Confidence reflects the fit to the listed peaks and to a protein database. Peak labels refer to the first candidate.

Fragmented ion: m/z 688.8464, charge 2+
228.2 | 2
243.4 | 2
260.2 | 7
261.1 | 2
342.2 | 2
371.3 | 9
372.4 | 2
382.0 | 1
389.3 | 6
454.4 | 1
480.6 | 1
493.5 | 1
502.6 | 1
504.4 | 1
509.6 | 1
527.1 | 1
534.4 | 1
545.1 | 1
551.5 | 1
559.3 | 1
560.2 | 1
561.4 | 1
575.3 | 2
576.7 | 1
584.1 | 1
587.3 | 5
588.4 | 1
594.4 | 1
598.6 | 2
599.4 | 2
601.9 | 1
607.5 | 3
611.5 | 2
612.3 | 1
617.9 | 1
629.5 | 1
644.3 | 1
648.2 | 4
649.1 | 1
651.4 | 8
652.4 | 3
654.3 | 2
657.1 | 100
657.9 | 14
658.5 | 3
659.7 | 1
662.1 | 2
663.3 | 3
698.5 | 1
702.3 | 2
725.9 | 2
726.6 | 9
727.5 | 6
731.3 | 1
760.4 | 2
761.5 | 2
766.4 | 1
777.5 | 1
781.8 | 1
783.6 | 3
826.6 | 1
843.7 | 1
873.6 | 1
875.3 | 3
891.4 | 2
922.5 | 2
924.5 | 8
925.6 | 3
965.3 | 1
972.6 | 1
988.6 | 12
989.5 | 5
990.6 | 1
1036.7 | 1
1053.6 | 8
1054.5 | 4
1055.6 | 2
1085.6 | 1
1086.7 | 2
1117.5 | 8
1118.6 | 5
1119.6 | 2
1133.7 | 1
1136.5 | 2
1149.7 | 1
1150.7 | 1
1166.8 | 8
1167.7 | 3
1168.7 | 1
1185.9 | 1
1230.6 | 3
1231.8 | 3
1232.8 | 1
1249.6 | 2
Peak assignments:
b8 988.6
b6 726.6
y3-H2O 371.3
y5 651.4
b9 1117.5
y2 260.2
y3 389.3
b8 13C 989.5
b9 13C 1118.6
y5 13C 652.4
b10 1230.6
b10 13C 1231.8
b2 228.2
b3 342.2
y3-H2O 13C 372.4
Peptide matches:
  VQNIRDM[+15.9949]DELK, 99%
Modifications: oxidation on M7; Formula: C56H97N17O21S; Mass error: +1.2 ppm; Backbone bonds with an ion: 6 of 10; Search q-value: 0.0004

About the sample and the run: The specimen is from Sus scrofa domesticus. Conditions of this sample: strain: Pietrain; material: epididymal spermatozoa; health: mature fertile; fraction: gel band 18; extract: SDS extraction, SDS-PAGE in-gel tryptic digest. Peptides were produced with trypsin as the protease. Precursors were fragmented using CID; instrument: LTQ Orbitrap Velos. Expect fragment mass errors of up to 0.5 m/z.